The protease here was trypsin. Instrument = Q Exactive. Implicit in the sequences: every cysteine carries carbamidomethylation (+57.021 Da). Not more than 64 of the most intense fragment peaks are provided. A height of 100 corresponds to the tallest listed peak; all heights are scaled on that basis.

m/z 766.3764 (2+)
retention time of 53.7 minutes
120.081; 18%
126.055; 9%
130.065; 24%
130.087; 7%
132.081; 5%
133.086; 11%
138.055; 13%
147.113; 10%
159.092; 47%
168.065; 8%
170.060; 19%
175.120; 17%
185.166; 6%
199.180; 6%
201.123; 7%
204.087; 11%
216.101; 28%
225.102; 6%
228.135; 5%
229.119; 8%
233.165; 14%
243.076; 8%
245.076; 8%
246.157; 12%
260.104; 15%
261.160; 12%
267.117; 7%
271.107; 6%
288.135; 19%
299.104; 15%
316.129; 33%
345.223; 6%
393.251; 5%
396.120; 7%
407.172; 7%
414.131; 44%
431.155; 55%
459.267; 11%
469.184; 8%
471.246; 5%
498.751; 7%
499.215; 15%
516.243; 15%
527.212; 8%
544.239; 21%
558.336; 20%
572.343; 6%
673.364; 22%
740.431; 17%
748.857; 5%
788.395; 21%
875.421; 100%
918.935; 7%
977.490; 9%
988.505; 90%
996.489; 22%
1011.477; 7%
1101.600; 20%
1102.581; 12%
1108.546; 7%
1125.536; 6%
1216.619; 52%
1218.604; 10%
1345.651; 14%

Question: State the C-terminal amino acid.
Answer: Residue: arginine (R).

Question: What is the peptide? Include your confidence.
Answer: WEDILSDDVNVAR (very strong)

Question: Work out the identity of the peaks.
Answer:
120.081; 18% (?)
126.055; 9% (?)
130.065; 24% (?)
130.087; 7% (?)
132.081; 5% (?)
133.086; 11% (?)
138.055; 13% (?)
147.113; 10% (?)
159.092; 47% (immonium W)
168.065; 8% (?)
170.060; 19% (?)
175.120; 17% (y1)
185.166; 6% (?)
199.180; 6% (?)
201.123; 7% (internal-LS)
204.087; 11% (?)
216.101; 28% (?)
225.102; 6% (?)
228.135; 5% (?)
229.119; 8% (internal-DI)
233.165; 14% (?)
243.076; 8% (?)
245.076; 8% (internal-ED)
246.157; 12% (y2)
260.104; 15% (?)
261.160; 12% (?)
267.117; 7% (?)
271.107; 6% (?)
288.135; 19% (a2)
299.104; 15% (?)
316.129; 33% (b2)
345.223; 6% (y3)
393.251; 5% (?)
396.120; 7% (?)
407.172; 7% (?)
414.131; 44% (?)
431.155; 55% (b3)
459.267; 11% (y4)
469.184; 8% (?)
471.246; 5% (internal-EDIL)
498.751; 7% (?)
499.215; 15% (?)
516.243; 15% (a4)
527.212; 8% (?)
544.239; 21% (b4)
558.336; 20% (y5)
572.343; 6% (?)
673.364; 22% (y6)
740.431; 17% (?)
748.857; 5% (?)
788.395; 21% (y7)
875.421; 100% (y8)
918.935; 7% (?)
977.490; 9% (?)
988.505; 90% (y9)
996.489; 22% (?)
1011.477; 7% (?)
1101.600; 20% (y10)
1102.581; 12% (?)
1108.546; 7% (?)
1125.536; 6% (?)
1216.619; 52% (y11)
1218.604; 10% (?)
1345.651; 14% (y12)

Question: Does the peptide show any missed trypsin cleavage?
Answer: The peptide contains none.

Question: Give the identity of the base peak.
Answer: m/z 875.421 corresponds to y8, i.e. the last 8 residues (SDDVNVAR), charge 1+.

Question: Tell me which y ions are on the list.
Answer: y1, y2, y3, y4, y5, y6, y7, y8, y9, y10, y11 and y12.